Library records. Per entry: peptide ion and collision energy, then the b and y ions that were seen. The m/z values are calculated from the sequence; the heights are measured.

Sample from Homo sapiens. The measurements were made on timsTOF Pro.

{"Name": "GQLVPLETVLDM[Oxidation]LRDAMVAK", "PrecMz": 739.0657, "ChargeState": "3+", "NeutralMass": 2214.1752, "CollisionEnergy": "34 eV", "peak_mz": [299.171, 398.240, 495.293, 525.775, 689.365, 739.889, 804.410, 909.479, 959.013, 1015.555, 1165.570, 1278.654], "relInt": [52, 77, 29, 65, 54, 35, 53, 100, 30, 43, 25, 50], "ion": ["b3", "b4", "b5", "y9 2+", "y12 2+", "y13 2+", "y14 2+", "y16 2+", "y17 2+", "y18 2+", "y10", "y11"]}

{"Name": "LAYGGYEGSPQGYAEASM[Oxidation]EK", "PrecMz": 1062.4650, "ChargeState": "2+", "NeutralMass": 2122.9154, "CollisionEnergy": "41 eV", "peak_mz": [581.260, 625.298, 710.303, 754.341, 811.362, 898.394, 944.403, 995.447, 1226.536, 1343.590, 1370.589], "relInt": [41, 67, 52, 100, 34, 26, 46, 7, 61, 62, 43], "ion": ["y5", "b6", "y6", "b7", "b8", "b9", "y8", "b10", "y11", "b13", "y13"]}

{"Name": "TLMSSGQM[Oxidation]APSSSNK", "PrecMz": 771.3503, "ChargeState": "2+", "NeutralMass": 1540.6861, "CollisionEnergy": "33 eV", "peak_mz": [215.139, 433.212, 435.220, 520.244, 619.305, 690.342, 923.396, 965.436, 1109.489, 1196.521], "relInt": [100, 46, 63, 62, 77, 63, 63, 18, 37, 70], "ion": ["b2", "b4", "y4", "b5", "y6", "y7", "b9", "y9", "y11", "y12"]}

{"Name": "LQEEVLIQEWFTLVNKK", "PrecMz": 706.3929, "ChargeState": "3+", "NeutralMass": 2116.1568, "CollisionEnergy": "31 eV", "peak_mz": [242.150, 389.251, 488.319, 500.235, 601.403, 702.451, 759.938, 825.472, 849.519, 938.514, 1002.544], "relInt": [100, 49, 71, 52, 26, 32, 70, 43, 45, 78, 65], "ion": ["b2", "y3", "y4", "b4", "y5", "y6", "y12 2+", "b7", "y7", "y15 2+", "y16 2+"]}

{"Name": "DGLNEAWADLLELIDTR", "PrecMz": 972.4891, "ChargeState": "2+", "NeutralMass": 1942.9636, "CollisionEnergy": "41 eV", "peak_mz": [276.167, 286.140, 391.194, 400.183, 504.278, 529.225, 600.262, 617.362, 746.404, 786.342, 857.379, 859.488, 972.406, 972.572, 1085.490, 1087.599, 1158.636, 1198.574, 1327.616, 1344.716, 1415.753, 1440.701, 1658.838], "relInt": [23, 43, 33, 47, 29, 44, 45, 65, 32, 100, 22, 45, 46, 29, 24, 59, 38, 31, 16, 21, 9, 26, 9], "ion": ["y2", "b3", "y3", "b4", "y4", "b5", "b6", "y5", "y6", "b7", "b8", "y7", "b9", "y8", "b10", "y9", "y10", "b11", "b12", "y11", "y12", "b13", "y14"]}

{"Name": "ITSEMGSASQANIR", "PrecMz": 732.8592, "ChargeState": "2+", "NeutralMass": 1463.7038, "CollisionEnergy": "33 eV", "peak_mz": [431.214, 473.283, 562.254, 601.342, 688.374, 759.411, 777.345, 846.443, 903.464, 992.435, 1034.505, 1250.579, 1290.599], "relInt": [89, 35, 89, 100, 32, 72, 57, 62, 70, 32, 25, 7, 37], "ion": ["b4", "y4", "b5", "y5", "y6", "y7", "b8", "y8", "y9", "b10", "y10", "y12", "b13"]}